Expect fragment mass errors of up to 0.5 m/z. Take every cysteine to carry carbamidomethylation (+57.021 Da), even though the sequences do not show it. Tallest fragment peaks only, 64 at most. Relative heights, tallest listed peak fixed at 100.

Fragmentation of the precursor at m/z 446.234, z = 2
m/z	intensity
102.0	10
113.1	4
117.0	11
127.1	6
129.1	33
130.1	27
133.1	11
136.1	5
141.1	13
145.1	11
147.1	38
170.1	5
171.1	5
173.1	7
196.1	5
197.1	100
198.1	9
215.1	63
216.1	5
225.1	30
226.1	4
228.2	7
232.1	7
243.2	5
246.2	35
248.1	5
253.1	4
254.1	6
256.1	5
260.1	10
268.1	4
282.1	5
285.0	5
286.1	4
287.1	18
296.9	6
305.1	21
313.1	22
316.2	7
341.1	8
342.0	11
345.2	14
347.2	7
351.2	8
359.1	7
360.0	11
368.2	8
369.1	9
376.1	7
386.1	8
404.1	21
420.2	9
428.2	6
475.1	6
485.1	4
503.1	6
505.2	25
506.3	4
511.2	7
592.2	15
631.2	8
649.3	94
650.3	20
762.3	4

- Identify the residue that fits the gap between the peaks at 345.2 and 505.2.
  The step is 160.0; cysteine (C) with carbamidomethylation has residue mass 160.0 and matches it.

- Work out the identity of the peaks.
  102.0 = a1; 129.1 = y1-H2O; 147.1 = y1; 215.1 = a2; 225.1 = b2-H2O; 228.2 = y2-H2O; 243.2 = b2; 246.2 = y2; 253.1 = y4²⁺; 282.1 = b3-H2O; 345.2 = y3; 369.1 = b4-H2O; 505.2 = y4; 506.3 = y4 13C; 592.2 = y5; 649.3 = y6; 650.3 = y6 13C

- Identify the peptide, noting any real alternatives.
  ELGSCVVK [secure, 99%]